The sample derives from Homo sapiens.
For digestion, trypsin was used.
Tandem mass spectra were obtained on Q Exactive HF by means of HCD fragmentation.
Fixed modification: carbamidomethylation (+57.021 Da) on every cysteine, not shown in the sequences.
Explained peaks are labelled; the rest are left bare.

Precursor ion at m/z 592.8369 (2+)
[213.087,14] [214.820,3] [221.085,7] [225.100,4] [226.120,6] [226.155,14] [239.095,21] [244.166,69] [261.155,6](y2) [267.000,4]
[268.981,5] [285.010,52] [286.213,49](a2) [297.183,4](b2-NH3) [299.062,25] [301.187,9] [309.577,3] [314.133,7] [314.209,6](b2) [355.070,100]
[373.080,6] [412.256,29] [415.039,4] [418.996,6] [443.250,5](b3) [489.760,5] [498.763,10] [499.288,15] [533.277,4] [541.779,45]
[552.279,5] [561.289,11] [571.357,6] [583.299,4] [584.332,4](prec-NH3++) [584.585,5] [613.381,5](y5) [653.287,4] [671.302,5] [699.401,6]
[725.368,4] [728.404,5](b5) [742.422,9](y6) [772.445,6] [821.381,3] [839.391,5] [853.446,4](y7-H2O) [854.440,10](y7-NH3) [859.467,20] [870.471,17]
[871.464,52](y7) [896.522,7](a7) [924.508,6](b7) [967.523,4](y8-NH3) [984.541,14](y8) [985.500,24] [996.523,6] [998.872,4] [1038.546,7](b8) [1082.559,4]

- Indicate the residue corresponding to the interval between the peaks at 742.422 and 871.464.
  The observed gap, 129.042, agrees with the residue mass of glutamate (E), 129.043.

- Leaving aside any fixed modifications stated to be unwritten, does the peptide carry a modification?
  Yes. Modification(s): lactylation on K1.

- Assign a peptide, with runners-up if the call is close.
  K(+72.02)LEERPVNK
P(correct): 0.90

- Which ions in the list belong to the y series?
  y2, y5, y6, y7 and y8.

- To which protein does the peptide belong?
  Nucleosome-remodeling factor subunit BPTF (BPTF, Q12830), residues 1492 to 1500.